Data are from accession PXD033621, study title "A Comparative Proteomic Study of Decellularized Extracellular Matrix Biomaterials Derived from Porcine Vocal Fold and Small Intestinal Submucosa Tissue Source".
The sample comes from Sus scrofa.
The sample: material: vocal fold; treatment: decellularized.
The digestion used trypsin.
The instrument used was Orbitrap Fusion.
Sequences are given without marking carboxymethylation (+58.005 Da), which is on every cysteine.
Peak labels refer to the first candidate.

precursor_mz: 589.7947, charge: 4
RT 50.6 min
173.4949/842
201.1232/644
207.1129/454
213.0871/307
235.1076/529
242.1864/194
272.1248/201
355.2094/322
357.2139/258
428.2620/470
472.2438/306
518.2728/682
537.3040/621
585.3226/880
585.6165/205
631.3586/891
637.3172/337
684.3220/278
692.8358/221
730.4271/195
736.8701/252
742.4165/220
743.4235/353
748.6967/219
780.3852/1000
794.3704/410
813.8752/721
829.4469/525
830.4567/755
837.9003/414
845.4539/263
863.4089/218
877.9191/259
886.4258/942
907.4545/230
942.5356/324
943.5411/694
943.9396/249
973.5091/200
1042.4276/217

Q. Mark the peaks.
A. y3 at 355.2094 | y4 at 518.2728 | y5 at 631.3586 | y6 at 730.4271 | y7 at 845.4539 | y8 at 973.5091 | y10(2+) at 637.3172 | y12(2+) at 736.8701 | y13(2+) at 780.3852 | y14(2+) at 837.9003 | y15(2+) at 886.4258 | y16(2+) at 943.9396 | b2 at 242.1864 | b3 at 357.2139 | b5 at 585.3226 | b14(2+) at 813.8752 | b15(2+) at 863.4089 | y2-17 at 201.1232 | y11-17(2+) at 692.8358 | y15-17(2+) at 877.9191 | internal DP at 213.0871 | internal KDID at 472.2438

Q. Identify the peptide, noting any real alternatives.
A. IKDIDPDSAQHYQDVLYHAK (0.99)

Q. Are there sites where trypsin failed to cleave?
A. Yes, 1; the enzyme did not cut after K2.

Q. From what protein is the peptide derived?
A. IQ motif containing GTPase activating protein 2 (IQGAP2, A0A8D2A983), residues 483 to 502 (shared; other genes: 7).